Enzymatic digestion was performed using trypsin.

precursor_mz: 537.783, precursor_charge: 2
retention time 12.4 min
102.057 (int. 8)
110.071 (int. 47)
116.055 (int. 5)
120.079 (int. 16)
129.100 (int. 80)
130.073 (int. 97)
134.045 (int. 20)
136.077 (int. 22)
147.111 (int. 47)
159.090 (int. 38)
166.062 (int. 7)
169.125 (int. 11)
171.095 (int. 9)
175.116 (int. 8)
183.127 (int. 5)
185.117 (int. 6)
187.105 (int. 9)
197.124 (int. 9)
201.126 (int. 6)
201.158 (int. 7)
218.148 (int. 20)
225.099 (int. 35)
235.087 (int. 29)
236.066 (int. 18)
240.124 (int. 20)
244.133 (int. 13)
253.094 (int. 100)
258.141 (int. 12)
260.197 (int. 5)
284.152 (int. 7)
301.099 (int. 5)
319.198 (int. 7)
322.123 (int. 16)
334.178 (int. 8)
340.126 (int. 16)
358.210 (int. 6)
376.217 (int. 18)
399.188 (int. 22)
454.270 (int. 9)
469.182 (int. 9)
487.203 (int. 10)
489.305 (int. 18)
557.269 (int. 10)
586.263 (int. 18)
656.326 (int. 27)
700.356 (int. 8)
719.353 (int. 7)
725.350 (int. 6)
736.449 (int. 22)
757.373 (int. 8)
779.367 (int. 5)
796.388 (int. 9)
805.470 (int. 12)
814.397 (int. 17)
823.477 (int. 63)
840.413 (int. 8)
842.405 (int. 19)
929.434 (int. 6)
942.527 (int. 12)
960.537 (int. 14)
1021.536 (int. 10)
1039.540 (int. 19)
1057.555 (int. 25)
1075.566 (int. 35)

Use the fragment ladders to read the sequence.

With m/z 537.783 and charge 2+, the precursor has a neutral mass of 1073.551 Da.

We read the y series from the C-terminus, starting from water plus a proton (19.018):
y1 147.111: +128.093 = K
y2 218.148: +71.037 = A
y3 319.198: +101.050 = T
y4 376.217: +57.019 = G
y5 489.305: +113.088 = L/I
Gap from the last y ion to MH+: 585.25 = an unassigned stretch

b ladder, starting at 1.007 for a proton, read from the N-terminus:
b2 253.094: +252.087 = a gap that fits D + H (order open)
b3 340.126: +87.032 = S
b5 586.263: +246.137 = a gap that fits F + V (order open)

These steps get as far as [252.087]S[246.137]LGTAK, leaving the gaps open. Mass does not tell L from I, so L stands for either.

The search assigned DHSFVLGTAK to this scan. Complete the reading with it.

DH accounts for the 252.087 gap (calc. 252.086).
FV accounts for the 246.137 gap (calc. 246.137).
Peptide mass: 1073.551 Da (calculated).

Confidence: 99%
Annotated peaks: 253.09 b2 | 110.07 Imm-H | 147.11 y1 | 225.10 a2 | 218.15 y2 | 376.22 y4 | 586.26 b5 | 489.31 y5 | 120.08 Imm-F | 340.13 b3 | 469.18 b4-H2O | 334.18 internal SFV | 319.20 y3 | 201.13 y2-NH3 | 358.21 y4-H2O